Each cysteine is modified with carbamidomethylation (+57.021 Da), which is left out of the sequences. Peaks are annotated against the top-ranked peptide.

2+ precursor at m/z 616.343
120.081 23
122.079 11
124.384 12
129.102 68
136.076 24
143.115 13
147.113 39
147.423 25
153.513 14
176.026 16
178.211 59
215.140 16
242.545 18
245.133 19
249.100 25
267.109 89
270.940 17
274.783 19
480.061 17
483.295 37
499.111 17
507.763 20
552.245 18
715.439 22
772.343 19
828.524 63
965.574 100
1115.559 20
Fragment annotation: 129.102 -> y1-H2O; 147.113 -> y1; 249.100 -> b2-H2O; 267.109 -> b2; 483.295 -> y8^2; 715.439 -> y6; 828.524 -> y7; 965.574 -> y8
First choice: EHHLDILNLK
Match confidence: highly likely, 90%
Modifications: none | Theoretical neutral mass: 1230.6721 Da | Share of listed intensity explained: 53% | Bonds covered: 4 of 9 | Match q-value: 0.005 | Observed mass: 1230.671 Da | Stretches of unproven order: E1-H2, D5-L9

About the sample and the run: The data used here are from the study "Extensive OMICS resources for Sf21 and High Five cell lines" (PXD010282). Species listed for the study: Spodoptera frugiperda and Trichoplusia ni. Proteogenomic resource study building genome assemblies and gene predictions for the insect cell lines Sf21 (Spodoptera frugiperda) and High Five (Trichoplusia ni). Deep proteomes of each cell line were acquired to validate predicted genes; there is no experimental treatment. The sample: strain: High Five; material: cells; extract: tryptic peptides, high pH reversed-phase prefractionated; method: MaxQuant Andromeda peak list, HCD FTMS. The sample was digested using trypsin. Where isotope peaks gave a fragment's charge, it was converted to its singly charged m/z.